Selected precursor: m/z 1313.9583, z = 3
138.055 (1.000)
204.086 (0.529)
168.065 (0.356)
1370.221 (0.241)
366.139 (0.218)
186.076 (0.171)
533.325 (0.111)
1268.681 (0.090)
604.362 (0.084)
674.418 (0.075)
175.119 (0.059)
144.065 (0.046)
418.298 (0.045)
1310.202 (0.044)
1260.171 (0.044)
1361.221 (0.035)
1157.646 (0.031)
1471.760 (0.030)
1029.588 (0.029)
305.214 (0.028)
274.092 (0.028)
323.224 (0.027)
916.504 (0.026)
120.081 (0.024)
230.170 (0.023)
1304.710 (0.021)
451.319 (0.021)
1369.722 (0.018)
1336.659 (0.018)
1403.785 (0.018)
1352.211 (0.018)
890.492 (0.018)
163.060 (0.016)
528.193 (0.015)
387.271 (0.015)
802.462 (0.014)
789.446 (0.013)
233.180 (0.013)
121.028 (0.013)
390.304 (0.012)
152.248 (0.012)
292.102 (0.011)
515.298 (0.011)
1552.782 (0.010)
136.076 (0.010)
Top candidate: [TMTpro]-LDAPTNLQFVNETDSTVLVR, glycosylated (about 1404 Da of glycan, composition uncertain)
How sure: strong, 90%
Fragment ions: immonium F at 120.081, HexNAc fragment oxonium at 138.055, HexNAc fragment oxonium at 144.065, HexNAc-2H2O oxonium at 168.065, y1 at 175.119, HexNAc-H2O oxonium at 186.076, HexNAc oxonium at 204.086, whole tag at 305.214, HexHexNAc oxonium at 366.139, y3 at 387.271, a1 at 390.304, b1 at 418.298, Hex2HexNAc oxonium at 528.193, b2 at 533.325, b3 at 604.362, y6 at 674.418, y7 at 789.446, b5 at 802.462, y8 at 890.492, b6 at 916.504, b7 at 1029.588, b8 at 1157.646, Y0++ at 1268.681, b9 at 1304.710, Y1++ at 1370.221, b10 at 1403.785, Y2++ at 1471.760, Y3++ at 1552.782

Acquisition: Sample species: Homo sapiens. For digestion, trypsin was used. Note that the data were acquired on Orbitrap Exploris 480 with HCD fragmentation.